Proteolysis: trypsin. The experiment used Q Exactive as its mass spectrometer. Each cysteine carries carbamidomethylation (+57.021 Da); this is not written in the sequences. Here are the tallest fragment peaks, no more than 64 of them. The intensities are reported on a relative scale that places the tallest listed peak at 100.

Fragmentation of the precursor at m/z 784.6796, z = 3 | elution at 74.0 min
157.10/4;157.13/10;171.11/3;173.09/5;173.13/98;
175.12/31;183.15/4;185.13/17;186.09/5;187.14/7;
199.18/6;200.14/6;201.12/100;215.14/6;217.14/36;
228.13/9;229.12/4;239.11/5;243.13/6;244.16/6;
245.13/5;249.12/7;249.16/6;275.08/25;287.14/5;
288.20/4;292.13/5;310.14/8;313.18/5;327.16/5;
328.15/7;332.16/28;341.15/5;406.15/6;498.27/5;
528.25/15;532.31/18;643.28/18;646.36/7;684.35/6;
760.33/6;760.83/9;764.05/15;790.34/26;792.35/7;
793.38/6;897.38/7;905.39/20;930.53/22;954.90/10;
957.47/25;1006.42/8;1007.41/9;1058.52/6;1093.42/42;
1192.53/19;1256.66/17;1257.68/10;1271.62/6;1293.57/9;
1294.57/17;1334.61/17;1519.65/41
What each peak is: 175.12: y1 +R, 528.25: y4 +ESH, 643.28: y5 +D, 790.34: y6 +F, 905.39: y7 +D, 1006.42: y8 +T, 1192.53: y10 +VS, 1293.57: y11 +T, 1519.65: y13 +PE, 760.33: y13++, 897.38: y15++ +CN, 201.12: b2 +TV, 332.16: b3 +M, 173.13: a2, 200.14: int(IN-CO), 217.14: int(MI-CO), 228.13: int(IN), 245.13: int(MI), 275.08: int(NC), 310.14: int(PET-H2O), 328.15: int(PET), 341.15: int(NPE), 760.83: y13++ iso1
First choice: TVMINCNPETVSTDFDESHR
Confidence in the match: 99%
Modifications: only the fixed ones; Formula: C96H150N28O37S2; Monoisotopic mass: 2351.0158 Da; Mass error: +0.5 ppm; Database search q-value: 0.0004; Observed mass: 2351.017 Da